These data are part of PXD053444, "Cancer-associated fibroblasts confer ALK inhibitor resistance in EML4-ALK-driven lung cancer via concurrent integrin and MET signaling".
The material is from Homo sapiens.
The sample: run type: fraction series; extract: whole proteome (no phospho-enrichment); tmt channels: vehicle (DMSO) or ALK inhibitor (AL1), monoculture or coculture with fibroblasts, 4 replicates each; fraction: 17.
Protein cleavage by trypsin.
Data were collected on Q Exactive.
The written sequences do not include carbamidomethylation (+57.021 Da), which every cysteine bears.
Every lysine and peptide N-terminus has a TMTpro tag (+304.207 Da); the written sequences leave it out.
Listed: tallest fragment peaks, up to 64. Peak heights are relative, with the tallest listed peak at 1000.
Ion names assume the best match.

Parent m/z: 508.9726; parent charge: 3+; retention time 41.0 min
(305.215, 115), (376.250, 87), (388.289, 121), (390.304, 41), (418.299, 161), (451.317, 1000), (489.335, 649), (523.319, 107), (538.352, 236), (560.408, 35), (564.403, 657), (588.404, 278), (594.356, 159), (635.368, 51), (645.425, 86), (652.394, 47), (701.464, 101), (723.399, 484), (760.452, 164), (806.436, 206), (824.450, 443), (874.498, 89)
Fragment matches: y1 +K at 451.32, y2 +I at 564.40, y3 +H at 701.46, b1 +A at 376.25, b2 +F at 523.32, b3 +A at 594.36, b4 +E at 723.40, b5 +T at 824.45, b5-H2O at 806.44, cleaved tag at 305.22
Suggested sequence: AFAETHIK - 99%
Calculated mass: 1523.8957 Da
Matched intensity: 63%
Bond coverage: 7 of 7
Source protein: Leucine-rich PPR motif-containing protein, mitochondrial (LRPPRC, P42704)
Order not shown by the fragments: none
Another precursor seems to contribute: LAVGDNNSK/3 at m/z 509.30, with b2 at 489.34, y2 at 538.35, b3 at 588.40, b4 at 645.43, y3 at 652.39, b5 at 760.45, b6 at 874.50